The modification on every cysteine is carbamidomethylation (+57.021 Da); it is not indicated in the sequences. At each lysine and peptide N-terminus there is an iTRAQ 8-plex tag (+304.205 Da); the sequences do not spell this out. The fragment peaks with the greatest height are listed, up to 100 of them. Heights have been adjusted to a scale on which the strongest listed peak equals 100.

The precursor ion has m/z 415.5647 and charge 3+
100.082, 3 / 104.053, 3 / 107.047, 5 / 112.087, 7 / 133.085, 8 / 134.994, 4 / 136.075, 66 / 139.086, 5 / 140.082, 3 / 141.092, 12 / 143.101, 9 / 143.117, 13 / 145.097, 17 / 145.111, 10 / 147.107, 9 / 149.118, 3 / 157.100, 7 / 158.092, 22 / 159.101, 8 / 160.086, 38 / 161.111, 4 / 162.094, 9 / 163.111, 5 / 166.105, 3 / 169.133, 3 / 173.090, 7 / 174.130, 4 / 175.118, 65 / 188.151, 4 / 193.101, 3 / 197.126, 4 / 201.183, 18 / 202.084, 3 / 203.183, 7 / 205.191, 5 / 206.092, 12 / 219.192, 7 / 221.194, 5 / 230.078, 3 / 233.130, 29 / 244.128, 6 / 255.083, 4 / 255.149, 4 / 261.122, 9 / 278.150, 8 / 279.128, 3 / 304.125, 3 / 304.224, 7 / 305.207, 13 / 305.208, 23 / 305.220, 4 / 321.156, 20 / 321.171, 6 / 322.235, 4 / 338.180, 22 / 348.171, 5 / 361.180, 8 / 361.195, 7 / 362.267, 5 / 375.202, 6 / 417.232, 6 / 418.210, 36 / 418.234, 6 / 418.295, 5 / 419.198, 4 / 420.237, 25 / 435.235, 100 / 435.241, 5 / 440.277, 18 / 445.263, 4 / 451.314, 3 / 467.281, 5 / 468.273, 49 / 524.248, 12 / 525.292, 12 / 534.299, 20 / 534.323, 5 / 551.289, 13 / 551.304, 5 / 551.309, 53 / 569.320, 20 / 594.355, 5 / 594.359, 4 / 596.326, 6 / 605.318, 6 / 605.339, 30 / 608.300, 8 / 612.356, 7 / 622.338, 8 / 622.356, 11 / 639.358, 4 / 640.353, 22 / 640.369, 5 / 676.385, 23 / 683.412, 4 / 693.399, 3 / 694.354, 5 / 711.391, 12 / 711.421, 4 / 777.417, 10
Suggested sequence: YTAAVPYR 99%
Elemental formula: C51[13C]7H89N14[15N]O15; Calculated mass: 1243.6868 Da; Organism: Mus musculus; Neutral mass: 1243.672 Da; Order not fixed by the main ion series: none
Peak annotations: [(175.118, "y1"), (338.180, "y2"), (435.235, "y3"), (534.299, "y4"), (605.339, "y5"), (676.385, "y6"), (777.417, "y7"), (468.273, "b1"), (569.320, "b2"), (640.353, "b3"), (711.391, "b4"), (158.092, "y1-NH3"), (321.156, "y2-NH3"), (418.210, "y3-NH3"), (551.309, "b2-H2O"), (622.356, "b3-H2O"), (440.277, "a1"), (612.356, "a3"), (145.097, "int. TA-CO"), (169.133, "int. VP-CO"), (173.090, "int. TA"), (197.126, "int. VP"), (244.128, "int. TAA"), (261.122, "int. PY"), (112.087, "imm R-NH3"), (136.075, "imm Y"), (305.208, "intact tag")]

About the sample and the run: The sample is from Mus musculus. Recorded for this sample: material: cultured fibroblast cells; time: 24 h treatment; medium: DMEM with 10% fetal bovine serum; mixed in run: normal NIH-3T3 and Ras-transformed NIH-3T3 cells treated with vehicle (DMSO), geldanamycin, PU-H71 or pochoxime A. Proteins were cut into peptides with trypsin. Instrument | TripleTOF 5600.